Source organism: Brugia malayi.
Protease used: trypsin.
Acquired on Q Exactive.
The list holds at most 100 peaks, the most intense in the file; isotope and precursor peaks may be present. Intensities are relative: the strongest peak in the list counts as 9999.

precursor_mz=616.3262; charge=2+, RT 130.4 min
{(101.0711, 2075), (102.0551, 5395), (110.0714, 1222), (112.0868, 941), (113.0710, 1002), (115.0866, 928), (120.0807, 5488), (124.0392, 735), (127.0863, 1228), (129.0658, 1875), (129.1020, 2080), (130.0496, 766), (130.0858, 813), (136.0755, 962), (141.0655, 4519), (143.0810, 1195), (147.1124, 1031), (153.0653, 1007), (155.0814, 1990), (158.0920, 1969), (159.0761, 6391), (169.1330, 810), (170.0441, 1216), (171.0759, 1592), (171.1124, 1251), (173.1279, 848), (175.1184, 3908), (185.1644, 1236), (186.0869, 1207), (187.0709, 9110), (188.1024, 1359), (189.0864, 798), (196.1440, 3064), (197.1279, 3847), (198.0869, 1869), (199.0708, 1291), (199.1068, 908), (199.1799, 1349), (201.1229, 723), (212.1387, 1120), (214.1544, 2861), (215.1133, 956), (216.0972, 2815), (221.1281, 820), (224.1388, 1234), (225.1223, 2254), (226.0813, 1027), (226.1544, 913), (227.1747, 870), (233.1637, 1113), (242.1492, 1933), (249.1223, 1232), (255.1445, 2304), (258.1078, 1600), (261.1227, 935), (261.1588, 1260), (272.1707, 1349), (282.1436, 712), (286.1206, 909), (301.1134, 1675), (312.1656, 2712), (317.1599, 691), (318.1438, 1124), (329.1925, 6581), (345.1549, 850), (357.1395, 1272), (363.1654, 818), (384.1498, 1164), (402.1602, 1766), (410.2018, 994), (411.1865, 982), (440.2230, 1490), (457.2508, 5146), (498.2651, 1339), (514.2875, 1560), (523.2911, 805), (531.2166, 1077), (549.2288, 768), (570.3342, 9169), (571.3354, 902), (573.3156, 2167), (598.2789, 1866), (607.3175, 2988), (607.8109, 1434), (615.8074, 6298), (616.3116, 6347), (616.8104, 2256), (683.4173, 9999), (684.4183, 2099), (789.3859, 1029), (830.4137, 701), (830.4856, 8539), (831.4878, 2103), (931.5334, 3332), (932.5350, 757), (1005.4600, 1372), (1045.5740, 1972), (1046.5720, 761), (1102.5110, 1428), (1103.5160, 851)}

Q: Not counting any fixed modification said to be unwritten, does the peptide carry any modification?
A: Modifications to report: none.

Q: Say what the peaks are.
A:
ion	m/z
Imm-Q	101.0711
Imm-E	102.0551
Imm-R-NH3	112.0868
Imm-F	120.0807
internal-GP-CO	127.0863
internal-GP	155.0814
y1-NH3+	158.0920
a2+	159.0761
y1+	175.1184
internal-QG	186.0869
b2+	187.0709
internal-NT-CO	188.1024
internal-NT-H2O	198.0869
internal-LL-CO	199.1799
internal-LQ-CO	214.1544
internal-NT	216.0972
internal-TF-CO	221.1281
internal-LL	227.1747
internal-FL-CO	233.1637
internal-LQ	242.1492
internal-TF	249.1223
y2-NH3+	255.1445
internal-FL	261.1588
y2+	272.1707
b3+	301.1134
y3-NH3+	312.1656
y3+	329.1925
internal-NTF-H2O	345.1549
internal-NTF	363.1654
b4-H2O+	384.1498
b4+	402.1602
y4-NH3+	440.2230
y4+	457.2508
y9-H2O++	514.2875
y9++	523.2911
b5-H2O+	531.2166
b5+	549.2288
y5+	570.3342
y5+ isotope	571.3354
parent-H2O++	607.3175
parent-NH3++	607.8109
y6+	683.4173
y6+ isotope	684.4183
y7+	830.4856
y7+ isotope	831.4878
y8+	931.5334
y8+ isotope	932.5350
y9+	1045.5740
y9+ isotope	1046.5720

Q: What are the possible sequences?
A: GENTFLLQGPR
Confidence: 99%